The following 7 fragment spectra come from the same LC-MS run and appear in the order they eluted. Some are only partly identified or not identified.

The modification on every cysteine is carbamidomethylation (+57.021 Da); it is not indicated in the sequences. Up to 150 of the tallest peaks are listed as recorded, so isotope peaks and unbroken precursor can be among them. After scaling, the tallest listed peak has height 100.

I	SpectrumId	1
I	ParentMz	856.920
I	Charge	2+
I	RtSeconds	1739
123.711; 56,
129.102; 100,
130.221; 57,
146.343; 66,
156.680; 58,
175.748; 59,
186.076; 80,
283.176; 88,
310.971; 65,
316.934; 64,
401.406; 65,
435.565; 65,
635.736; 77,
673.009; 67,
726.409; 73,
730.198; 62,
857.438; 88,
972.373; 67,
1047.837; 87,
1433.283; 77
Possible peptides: unknown

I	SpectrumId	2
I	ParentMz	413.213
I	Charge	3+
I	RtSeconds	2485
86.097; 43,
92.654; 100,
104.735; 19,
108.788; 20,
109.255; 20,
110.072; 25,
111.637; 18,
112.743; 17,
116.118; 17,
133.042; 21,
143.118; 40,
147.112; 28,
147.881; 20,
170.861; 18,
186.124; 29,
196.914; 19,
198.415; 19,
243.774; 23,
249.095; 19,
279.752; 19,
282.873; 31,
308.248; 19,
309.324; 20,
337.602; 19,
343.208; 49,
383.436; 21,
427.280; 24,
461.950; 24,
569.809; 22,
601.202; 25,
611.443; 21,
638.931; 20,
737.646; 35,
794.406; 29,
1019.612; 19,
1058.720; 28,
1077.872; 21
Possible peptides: unidentified

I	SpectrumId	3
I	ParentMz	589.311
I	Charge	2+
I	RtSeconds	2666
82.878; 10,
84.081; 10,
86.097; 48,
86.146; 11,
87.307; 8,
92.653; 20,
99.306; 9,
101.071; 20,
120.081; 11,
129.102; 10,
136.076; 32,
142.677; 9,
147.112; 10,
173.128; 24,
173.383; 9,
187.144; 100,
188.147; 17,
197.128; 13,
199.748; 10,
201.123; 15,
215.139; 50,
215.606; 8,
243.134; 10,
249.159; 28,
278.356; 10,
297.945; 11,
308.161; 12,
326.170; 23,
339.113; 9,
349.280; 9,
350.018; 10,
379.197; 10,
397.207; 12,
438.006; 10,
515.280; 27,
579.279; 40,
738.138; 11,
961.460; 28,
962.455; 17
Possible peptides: no confident match

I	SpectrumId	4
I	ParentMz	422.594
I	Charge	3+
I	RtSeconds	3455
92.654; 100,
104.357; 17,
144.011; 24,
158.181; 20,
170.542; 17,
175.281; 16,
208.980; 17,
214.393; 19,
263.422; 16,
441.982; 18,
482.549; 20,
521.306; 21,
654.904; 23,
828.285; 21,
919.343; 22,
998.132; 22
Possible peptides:
1. LRKIFSGAFVK 0.50
Assignments:
y5	521.306

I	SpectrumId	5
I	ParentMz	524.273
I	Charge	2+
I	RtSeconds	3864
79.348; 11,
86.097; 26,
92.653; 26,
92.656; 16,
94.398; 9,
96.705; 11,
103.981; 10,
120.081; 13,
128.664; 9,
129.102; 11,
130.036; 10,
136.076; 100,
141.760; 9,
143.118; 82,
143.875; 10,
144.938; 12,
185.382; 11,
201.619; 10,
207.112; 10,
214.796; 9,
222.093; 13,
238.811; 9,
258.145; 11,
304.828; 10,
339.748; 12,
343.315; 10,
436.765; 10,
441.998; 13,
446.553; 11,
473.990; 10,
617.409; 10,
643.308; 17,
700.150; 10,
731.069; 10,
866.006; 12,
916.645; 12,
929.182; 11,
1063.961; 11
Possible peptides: unassigned

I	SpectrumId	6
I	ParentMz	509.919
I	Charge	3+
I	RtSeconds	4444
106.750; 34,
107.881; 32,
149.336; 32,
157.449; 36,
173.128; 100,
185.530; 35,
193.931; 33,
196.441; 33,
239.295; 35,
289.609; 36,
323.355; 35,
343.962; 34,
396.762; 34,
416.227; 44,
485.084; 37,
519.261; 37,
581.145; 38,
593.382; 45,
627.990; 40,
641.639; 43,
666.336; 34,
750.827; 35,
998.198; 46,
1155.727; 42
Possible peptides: not identified

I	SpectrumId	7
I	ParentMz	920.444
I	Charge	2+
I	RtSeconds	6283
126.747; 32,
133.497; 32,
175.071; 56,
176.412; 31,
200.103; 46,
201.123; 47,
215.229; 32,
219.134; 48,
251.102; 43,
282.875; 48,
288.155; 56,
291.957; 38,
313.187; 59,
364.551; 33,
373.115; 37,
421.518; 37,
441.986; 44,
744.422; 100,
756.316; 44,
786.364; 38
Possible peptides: unidentified

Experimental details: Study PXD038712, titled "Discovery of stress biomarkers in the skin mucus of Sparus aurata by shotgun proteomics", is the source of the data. The biological source of the sample is Sparus aurata. Recorded for this sample: material: skin mucus; treatment: hypoxia. Enzymatic digestion was performed using trypsin. Data were collected on Q Exactive.